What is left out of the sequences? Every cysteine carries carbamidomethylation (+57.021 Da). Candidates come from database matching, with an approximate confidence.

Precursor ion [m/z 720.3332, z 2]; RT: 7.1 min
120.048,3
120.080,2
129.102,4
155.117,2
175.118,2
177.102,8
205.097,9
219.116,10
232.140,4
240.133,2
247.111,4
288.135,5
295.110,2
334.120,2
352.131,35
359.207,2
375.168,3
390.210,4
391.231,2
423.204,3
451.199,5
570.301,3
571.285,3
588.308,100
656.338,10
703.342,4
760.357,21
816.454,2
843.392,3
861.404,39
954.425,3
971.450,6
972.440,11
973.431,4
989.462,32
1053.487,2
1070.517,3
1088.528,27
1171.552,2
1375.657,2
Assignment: GFM(ox)VQTGDPTGTGR (confident, 99%)
Theoretical neutral mass: 1438.6511 Da
Precursor mass error: +0.5 ppm
Matched intensity: 89%
Residues whose order the peaks leave open: G1-F2, G7-D8, P9-T10, G11-T12
Explained peaks:
- 175.118: y1
- 232.140: y2
- 390.210: y4
- 588.308: y6
- 760.357: y8
- 861.404: y9
- 989.462: y10
- 1088.528: y11
- 205.097: b2
- 352.131: b3
- 451.199: b4
- 570.301: y6-H2O
- 571.285: y6-NH3
- 843.392: y9-H2O
- 971.450: y10-H2O
- 972.440: y10-NH3
- 1070.517: y11-H2O
- 288.135: b3-CH4SO
- 334.120: b3-H2O
- 177.102: a2
- 423.204: a4
- 219.116: internal M(ox)V-CO
- 247.111: internal M(ox)V
- 295.110: internal FM(ox)
- 375.168: internal M(ox)VQ
- 120.080: imm(F)

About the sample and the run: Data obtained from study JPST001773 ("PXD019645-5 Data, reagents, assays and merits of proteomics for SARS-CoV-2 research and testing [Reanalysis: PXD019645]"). The protease here was trypsin. The mass spectrometer used for acquisition was Orbitrap Fusion Lumos.